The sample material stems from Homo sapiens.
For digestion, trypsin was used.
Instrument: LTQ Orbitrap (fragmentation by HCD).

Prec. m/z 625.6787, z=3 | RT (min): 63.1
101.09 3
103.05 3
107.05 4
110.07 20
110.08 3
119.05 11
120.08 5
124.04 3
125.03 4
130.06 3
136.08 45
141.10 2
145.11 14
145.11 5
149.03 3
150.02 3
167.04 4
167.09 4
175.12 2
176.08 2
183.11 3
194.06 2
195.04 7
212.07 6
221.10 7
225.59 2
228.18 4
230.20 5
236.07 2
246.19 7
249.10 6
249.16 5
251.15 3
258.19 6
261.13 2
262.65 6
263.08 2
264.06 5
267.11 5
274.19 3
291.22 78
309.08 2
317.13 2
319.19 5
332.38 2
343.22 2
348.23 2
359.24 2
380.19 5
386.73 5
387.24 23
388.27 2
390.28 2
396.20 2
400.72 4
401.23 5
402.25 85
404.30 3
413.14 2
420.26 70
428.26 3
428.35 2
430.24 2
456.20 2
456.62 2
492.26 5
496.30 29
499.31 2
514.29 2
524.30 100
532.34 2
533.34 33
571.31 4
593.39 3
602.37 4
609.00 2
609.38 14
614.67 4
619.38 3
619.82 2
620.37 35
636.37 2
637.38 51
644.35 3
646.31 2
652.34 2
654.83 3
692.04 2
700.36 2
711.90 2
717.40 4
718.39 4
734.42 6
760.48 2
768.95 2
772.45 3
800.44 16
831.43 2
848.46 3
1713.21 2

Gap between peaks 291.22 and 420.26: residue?
Difference 129.04, in line with glutamate (E) (residue mass 129.04).

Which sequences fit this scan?
[+144.1021]-LEHLYLNNNSIEK[+144.1021]
Reliability: firm

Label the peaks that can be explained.
| m/z | ion |
|---|---|
| 110.07 | Imm-H |
| 136.08 | Imm-Y |
| 145.11 | cleaved tag |
| 230.20 | a1 |
| 249.10 | internal-EH-H2O |
| 251.15 | internal-HL |
| 258.19 | b1 |
| 262.65 | b3 2+ |
| 267.11 | internal-EH |
| 274.19 | y1-NH3 |
| 291.22 | y1 |
| 319.19 | b4 2+ |
| 359.24 | a2 |
| 380.19 | internal-EHL |
| 387.24 | b2 |
| 400.72 | b5 2+ |
| 402.25 | y2-H2O |
| 420.26 | y2 |
| 496.30 | a3 |
| 514.29 | b7 2+ |
| 524.30 | b3 |
| 533.34 | y3 |
| 571.31 | b8 2+ |
| 602.37 | y4-H2O |
| 609.38 | a4 |
| 619.38 | b4-H2O |
| 619.82 | y9 2+ |
| 620.37 | y4 |
| 637.38 | b4 |
| 717.40 | y5-NH3 |
| 734.42 | y5 |
| 772.45 | a5 |
| 800.44 | b5 |
| 831.43 | y6-NH3 |
| 848.46 | y6 |

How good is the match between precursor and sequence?
With a calculated m/z of 625.6787, the error comes to +0.1 ppm.

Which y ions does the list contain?
y1, y2, y3, y4, y5, y6 and y9.